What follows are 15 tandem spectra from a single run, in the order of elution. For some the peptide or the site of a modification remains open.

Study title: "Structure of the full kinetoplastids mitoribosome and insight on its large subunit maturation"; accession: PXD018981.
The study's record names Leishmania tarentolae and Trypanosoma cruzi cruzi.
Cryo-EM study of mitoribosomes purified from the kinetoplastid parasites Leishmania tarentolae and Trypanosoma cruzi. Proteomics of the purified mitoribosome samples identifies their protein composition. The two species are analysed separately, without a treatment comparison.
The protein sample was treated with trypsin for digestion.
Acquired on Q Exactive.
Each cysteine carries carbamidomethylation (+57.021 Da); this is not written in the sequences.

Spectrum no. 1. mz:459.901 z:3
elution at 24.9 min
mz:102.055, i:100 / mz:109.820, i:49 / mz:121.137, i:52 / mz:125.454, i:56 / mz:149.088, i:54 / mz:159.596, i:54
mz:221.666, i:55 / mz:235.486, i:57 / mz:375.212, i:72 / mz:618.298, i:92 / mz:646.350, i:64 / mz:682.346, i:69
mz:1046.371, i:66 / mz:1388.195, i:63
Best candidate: RAFENNDEVRK
Probability correct: 90%
Species: Trypanosoma cruzi
Peak annotations:
102.055: imm E
375.212: b3
618.298: b5
646.350: y5

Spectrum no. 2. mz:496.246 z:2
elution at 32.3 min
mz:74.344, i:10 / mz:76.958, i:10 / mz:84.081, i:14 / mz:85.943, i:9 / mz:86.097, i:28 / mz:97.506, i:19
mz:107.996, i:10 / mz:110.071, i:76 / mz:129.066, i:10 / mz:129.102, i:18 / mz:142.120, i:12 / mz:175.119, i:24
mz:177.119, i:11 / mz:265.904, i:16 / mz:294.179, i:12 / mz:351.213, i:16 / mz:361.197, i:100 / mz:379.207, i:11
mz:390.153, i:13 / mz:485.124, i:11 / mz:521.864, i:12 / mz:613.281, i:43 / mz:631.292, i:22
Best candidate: GALHHDWR
Probability correct: 95%
Peak annotations:
86.097: imm L/I
110.071: imm H
129.066: b2
175.119: y1
351.213: a4
361.197: y2
379.207: b4
390.153: internal HHD
613.281: y4
631.292: b6

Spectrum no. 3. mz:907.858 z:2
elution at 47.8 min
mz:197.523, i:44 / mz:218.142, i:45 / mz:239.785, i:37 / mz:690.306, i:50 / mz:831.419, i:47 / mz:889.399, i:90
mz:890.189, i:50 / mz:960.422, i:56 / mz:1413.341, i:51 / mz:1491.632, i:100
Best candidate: YCSGEEEAGGESPAESR
Probability correct: 60%
Peak annotations:
889.399: y9
960.422: y10
1491.632: y15

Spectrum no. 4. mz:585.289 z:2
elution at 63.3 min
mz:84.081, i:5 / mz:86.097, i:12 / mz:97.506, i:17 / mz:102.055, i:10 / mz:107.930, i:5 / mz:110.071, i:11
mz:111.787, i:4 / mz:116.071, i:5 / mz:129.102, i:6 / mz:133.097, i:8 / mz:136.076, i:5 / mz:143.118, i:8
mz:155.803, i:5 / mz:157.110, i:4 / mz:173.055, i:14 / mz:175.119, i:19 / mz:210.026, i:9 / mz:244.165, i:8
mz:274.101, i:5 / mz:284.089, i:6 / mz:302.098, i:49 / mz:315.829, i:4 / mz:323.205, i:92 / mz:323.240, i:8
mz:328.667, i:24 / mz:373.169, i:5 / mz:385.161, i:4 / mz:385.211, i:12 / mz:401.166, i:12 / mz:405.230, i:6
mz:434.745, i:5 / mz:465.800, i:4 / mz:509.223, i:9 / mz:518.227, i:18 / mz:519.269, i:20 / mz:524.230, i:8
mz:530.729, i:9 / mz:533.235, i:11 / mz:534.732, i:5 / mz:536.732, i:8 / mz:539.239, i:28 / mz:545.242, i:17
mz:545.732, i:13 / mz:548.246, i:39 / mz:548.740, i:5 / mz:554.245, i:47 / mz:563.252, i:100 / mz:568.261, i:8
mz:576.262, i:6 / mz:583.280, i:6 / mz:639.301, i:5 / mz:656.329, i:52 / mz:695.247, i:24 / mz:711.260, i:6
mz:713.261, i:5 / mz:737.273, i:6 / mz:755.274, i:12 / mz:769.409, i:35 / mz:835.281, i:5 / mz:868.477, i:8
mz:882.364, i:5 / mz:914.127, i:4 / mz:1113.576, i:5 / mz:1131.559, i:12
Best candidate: DGEVLHNVMR
Probability correct: 99%
Peak annotations:
86.097: imm L/I
102.055: imm E
110.071: imm H
157.110: y1-H2O
173.055: b2
175.119: y1
274.101: a3
284.089: b3-H2O
302.098: b3
328.667: y5^2
373.169: a4
385.211: y6^2
401.166: b4
405.230: y3
434.745: y7^2
519.269: y4
639.301: y5-NH3
656.329: y5
769.409: y6
868.477: y7

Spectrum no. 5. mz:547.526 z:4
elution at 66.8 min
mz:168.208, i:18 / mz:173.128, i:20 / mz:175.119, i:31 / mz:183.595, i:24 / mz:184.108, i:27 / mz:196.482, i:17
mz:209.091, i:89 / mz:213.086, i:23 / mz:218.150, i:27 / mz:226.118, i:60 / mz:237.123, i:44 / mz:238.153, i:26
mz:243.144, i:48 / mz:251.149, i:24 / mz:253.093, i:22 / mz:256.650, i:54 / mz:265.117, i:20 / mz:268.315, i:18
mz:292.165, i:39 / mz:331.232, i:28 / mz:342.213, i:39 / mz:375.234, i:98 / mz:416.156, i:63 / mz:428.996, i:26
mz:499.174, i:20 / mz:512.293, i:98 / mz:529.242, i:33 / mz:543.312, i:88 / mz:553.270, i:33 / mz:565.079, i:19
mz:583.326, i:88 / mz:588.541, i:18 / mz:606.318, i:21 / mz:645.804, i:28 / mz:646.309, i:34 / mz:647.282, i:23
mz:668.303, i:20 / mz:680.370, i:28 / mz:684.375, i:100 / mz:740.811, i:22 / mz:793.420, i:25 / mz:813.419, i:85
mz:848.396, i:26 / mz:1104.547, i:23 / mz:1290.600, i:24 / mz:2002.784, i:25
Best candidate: NKVTYYKGEGSFETAHSIR
Probability correct: 99%
Peak annotations:
175.119: y1
226.118: b2-NH3
237.123: internal TY-CO
243.144: b2
256.650: y4^2
265.117: internal TY
292.165: y5^2
342.213: b3
375.234: y3
512.293: y4
583.326: y5
606.318: b5
645.804: y12^2
646.309: y12^2 13C
684.375: y6
813.419: y7
1104.547: y10
1290.600: y12

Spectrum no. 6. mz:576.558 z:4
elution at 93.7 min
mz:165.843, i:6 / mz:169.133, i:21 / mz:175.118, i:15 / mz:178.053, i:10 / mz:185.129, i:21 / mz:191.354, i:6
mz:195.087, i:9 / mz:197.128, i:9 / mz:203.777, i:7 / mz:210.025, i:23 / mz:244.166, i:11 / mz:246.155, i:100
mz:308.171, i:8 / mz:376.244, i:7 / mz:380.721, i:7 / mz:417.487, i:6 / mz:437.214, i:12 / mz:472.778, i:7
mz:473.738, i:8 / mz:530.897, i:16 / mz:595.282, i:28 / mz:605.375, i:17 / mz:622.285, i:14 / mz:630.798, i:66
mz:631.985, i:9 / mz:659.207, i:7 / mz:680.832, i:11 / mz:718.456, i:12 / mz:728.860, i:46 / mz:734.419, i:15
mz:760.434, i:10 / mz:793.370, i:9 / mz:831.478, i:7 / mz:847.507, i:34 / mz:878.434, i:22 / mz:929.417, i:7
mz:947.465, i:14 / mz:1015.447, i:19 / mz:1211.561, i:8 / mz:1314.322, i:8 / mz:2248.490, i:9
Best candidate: IALLHGLEPVANETAQERDAR
Probability correct: 99%
Peak annotations:
169.133: internal PV-CO
175.118: y1
185.129: b2
195.087: internal HG
197.128: internal PV
246.155: y2
308.171: internal LHG
437.214: internal HGLE
472.778: b9^2
473.738: y8^2
595.282: y10^2
605.375: b6
622.285: y11-NH3^2
630.798: y11^2
718.456: b7
728.860: y13^2
793.370: y14^2
847.507: b8
878.434: y16^2

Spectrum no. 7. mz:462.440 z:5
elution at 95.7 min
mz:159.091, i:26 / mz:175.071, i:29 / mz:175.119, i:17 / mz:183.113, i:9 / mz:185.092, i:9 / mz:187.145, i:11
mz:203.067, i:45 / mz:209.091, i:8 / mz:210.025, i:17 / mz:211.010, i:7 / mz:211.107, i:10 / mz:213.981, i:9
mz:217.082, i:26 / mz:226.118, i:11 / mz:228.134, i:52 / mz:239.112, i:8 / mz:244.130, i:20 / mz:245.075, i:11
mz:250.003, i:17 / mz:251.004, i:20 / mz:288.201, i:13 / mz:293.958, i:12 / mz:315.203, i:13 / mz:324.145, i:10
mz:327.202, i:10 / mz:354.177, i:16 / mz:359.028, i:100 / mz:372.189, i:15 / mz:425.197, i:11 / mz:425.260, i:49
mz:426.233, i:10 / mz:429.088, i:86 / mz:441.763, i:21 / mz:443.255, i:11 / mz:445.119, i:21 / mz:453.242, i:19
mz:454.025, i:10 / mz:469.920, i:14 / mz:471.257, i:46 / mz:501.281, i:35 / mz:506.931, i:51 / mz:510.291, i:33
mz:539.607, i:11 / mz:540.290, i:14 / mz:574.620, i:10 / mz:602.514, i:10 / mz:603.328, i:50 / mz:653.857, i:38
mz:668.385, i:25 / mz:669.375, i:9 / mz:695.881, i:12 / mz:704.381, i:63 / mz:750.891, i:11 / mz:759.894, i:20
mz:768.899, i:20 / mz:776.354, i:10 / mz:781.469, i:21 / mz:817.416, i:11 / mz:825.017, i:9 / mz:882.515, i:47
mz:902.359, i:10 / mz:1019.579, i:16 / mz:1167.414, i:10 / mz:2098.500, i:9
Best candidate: VQVSGVSDETTWHTLKDHLR
Probability correct: 99%
Peak annotations:
159.091: imm W
175.071: internal SD-CO
175.119: y1
203.067: internal SD
211.107: b2-NH3
217.082: internal DE-CO
228.134: b2
239.112: internal HT
244.130: internal KD
245.075: internal DE
288.201: y2
324.145: internal WH
327.202: b3
372.189: internal QVSG
425.197: internal TWH
425.260: y3
441.763: y7^2
453.242: b5-H2O
469.920: y11^3
471.257: b5
501.281: y8-H2O^2
510.291: y8^2
540.290: y4
603.328: y9^2
653.857: y10^2
668.385: y5
704.381: y11^2
759.894: y12-H2O^2
768.899: y12^2
781.469: y6
817.416: y13-H2O^2
882.515: y7
1019.579: y8

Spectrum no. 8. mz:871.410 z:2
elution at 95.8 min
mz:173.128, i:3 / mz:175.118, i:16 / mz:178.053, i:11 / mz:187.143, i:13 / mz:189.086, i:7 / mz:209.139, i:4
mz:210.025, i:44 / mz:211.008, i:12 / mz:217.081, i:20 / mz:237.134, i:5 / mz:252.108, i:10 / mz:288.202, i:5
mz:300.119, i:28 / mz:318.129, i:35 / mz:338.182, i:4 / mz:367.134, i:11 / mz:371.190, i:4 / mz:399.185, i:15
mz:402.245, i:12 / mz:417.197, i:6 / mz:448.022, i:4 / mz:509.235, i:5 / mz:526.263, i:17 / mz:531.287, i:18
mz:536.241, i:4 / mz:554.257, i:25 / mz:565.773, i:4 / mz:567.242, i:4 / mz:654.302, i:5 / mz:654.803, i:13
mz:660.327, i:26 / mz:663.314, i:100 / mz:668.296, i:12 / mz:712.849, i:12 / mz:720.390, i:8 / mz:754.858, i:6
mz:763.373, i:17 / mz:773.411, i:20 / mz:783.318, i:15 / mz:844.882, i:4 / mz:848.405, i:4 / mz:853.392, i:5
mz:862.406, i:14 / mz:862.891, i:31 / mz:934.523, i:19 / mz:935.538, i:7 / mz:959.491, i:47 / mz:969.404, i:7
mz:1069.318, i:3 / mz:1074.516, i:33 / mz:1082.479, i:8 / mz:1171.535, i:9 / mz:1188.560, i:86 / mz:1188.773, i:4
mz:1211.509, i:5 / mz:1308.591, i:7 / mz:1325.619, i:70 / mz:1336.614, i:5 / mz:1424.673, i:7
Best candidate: SETVHNDWIEENLR
Probability correct: 99%
Peak annotations:
175.118: y1
189.086: a2
209.139: internal VH-CO
217.081: b2
237.134: internal VH
252.108: internal HN
288.202: y2
300.119: b3-H2O
318.129: b3
338.182: internal TVH
367.134: internal HND
399.185: b4-H2O
402.245: y3
417.197: b4
526.263: a5
531.287: y4
536.241: b5-H2O
554.257: b5
654.302: y10-H2O^2
654.803: y10-NH3^2
660.327: y5
663.314: y10^2
668.296: b6
712.849: y11^2
754.858: y12-NH3^2
763.373: y12^2
773.411: y6
783.318: b7
862.406: p-H2O^2
862.891: p-NH3^2
959.491: y7
969.404: b8
1074.516: y8
1082.479: b9
1171.535: y9-NH3
1188.560: y9
1308.591: y10-NH3
1325.619: y10

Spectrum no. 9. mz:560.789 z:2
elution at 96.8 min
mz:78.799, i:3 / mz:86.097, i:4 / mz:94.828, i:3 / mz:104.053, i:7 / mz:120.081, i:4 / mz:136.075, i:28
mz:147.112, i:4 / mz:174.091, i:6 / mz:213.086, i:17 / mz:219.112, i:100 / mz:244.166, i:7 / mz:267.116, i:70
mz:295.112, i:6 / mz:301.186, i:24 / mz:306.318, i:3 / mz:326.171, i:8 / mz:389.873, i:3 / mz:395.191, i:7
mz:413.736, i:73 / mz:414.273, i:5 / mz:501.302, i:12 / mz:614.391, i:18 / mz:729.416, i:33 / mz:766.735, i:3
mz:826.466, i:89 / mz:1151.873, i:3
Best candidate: YMPDISIGPK
Probability correct: 99%
Peak annotations:
86.097: imm L/I
104.053: imm M
136.075: imm Y
147.112: y1
213.086: internal PD
244.166: y2
267.116: a2
295.112: b2
301.186: y3
326.171: internal PDI
413.736: y8^2
414.273: y4
501.302: y5
614.391: y6
729.416: y7
826.466: y8

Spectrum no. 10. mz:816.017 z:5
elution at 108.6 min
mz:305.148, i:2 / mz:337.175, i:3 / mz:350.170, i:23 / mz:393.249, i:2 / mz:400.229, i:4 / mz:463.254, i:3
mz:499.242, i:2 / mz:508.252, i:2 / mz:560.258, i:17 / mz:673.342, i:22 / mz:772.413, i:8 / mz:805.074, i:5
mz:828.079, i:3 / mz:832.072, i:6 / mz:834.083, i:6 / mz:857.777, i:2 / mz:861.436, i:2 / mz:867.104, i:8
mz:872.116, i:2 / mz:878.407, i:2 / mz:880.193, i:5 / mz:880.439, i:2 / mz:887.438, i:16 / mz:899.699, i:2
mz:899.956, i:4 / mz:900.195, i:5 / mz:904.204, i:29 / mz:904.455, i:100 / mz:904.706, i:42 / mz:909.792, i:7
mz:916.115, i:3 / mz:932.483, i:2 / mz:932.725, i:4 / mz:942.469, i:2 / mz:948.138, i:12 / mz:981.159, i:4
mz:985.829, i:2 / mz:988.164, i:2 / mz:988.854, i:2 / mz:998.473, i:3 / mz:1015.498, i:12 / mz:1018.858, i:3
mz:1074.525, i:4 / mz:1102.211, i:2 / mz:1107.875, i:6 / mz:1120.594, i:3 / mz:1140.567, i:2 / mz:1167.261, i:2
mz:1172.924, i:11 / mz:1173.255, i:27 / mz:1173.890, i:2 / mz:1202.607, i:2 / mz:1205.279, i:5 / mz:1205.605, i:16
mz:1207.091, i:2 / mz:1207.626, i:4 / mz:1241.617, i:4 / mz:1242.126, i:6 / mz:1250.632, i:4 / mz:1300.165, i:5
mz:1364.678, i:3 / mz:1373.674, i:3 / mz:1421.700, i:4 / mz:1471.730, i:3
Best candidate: SYVLPPVVGKQPTTDTRRPGVYSSSSDSVQDVLCQPR
Probability correct: 90%
Species: Trypanosoma cruzi
Peak annotations:
337.175: y5^2
350.170: b3
393.249: internal PPVV
400.229: y3
463.254: b4
499.242: y8-H2O^2
508.252: y8^2
560.258: y4
673.342: y5
772.413: y6
832.072: y22^3
887.438: y7
988.164: b28^3
998.473: y8-NH3
1015.498: y8
1074.525: y29^3
1102.211: b31^3
1140.567: y31^3
1172.924: b33^3
1173.255: b33^3 13C
1205.279: y33^3
1205.605: y33^3 13C

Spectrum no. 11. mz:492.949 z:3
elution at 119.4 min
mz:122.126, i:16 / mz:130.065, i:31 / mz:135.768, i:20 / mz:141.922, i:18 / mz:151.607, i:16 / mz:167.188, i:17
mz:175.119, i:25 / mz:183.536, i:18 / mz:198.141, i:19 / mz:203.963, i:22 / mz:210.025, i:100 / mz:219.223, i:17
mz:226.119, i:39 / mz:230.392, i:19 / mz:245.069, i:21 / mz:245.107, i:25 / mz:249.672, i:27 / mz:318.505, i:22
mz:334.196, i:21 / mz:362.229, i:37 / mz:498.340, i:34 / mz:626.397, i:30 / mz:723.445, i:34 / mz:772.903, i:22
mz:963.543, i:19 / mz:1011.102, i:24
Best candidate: TPQLWGAPGAPIIR
Probability correct: 90%
Peak annotations:
175.119: y1
226.119: internal GAP
249.672: y4^2
362.229: y7^2
498.340: y4
626.397: y6
723.445: y7

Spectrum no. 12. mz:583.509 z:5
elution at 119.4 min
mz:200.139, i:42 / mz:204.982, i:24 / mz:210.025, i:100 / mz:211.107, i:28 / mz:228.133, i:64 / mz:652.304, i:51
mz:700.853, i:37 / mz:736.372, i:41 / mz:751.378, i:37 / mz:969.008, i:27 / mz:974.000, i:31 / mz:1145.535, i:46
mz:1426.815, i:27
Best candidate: LNLTNTEGTKEKLAAAIQEHVQDAYR
Probability correct: 60%
Peak annotations:
200.139: a2
211.107: b2-NH3
228.133: b2
652.304: y5
700.853: y12^2
736.372: y13^2
751.378: y6
1145.535: y9

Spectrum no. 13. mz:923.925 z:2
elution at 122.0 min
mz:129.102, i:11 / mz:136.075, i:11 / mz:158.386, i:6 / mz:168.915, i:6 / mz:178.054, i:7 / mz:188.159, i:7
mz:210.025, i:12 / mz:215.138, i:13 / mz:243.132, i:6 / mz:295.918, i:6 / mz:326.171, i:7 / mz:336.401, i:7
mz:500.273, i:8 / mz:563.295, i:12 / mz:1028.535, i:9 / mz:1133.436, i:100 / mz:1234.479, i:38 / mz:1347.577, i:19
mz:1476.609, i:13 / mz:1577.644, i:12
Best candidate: GVITELTPMDRYCYE
Probability correct: 90%
Peak annotations:
129.102: a2
136.075: imm Y
215.138: internal IT
243.132: internal EL
500.273: b5
1133.436: y8
1234.479: y9
1347.577: y10
1476.609: y11
1577.644: y12

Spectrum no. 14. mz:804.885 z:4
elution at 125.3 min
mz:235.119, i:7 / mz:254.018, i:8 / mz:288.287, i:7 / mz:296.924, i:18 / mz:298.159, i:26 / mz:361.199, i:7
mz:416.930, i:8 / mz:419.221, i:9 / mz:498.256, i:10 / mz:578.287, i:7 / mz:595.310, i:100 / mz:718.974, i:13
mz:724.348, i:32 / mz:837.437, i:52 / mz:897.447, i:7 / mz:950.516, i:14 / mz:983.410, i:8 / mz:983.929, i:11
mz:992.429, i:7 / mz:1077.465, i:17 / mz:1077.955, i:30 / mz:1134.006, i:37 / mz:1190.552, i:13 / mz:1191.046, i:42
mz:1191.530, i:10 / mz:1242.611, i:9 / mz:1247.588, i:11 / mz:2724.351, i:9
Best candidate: GMTSQMVEKNEHYRSEMDLLLEPHWR
Probability correct: 90%
Species: Trypanosoma cruzi
Peak annotations:
235.119: internal PH
298.159: y4^2
361.199: y2
419.221: y6^2
498.256: y3
578.287: y4-NH3
595.310: y4
724.348: y5
837.437: y6
950.516: y7
1077.465: b18^2
1134.006: b19^2
1190.552: b20^2

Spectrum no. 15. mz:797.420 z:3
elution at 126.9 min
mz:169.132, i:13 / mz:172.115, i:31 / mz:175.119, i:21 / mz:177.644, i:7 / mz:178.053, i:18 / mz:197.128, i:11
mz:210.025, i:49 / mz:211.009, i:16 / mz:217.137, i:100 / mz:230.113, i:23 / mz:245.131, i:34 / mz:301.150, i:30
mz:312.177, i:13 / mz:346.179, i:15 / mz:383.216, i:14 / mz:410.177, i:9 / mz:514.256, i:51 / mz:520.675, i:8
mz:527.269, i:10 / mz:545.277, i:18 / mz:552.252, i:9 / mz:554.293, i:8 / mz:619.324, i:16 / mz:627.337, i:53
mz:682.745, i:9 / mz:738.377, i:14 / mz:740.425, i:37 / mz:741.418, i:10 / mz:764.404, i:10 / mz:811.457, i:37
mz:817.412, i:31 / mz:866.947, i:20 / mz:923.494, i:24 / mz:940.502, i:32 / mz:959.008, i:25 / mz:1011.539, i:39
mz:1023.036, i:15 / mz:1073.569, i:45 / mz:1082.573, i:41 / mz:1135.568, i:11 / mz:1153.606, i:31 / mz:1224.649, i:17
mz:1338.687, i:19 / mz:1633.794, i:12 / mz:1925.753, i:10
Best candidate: MITQALVASHNAAAAEALIMAHR
Probability correct: 99%
Peak annotations:
175.119: y1
217.137: a2
230.113: internal TQ
245.131: b2
301.150: internal TQA
312.177: y2
346.179: b3
383.216: y3
410.177: internal ASHN
514.256: y4
527.269: b5-H2O
545.277: b5
619.324: b12^2
627.337: y5
738.377: y14^2
740.425: y6
811.457: y7
817.412: y16^2
866.947: y17^2
923.494: y18^2
940.502: y8
959.008: y19^2
1011.539: y9
1023.036: y20^2
1073.569: y21^2
1082.573: y10
1153.606: y11
1224.649: y12
1338.687: y13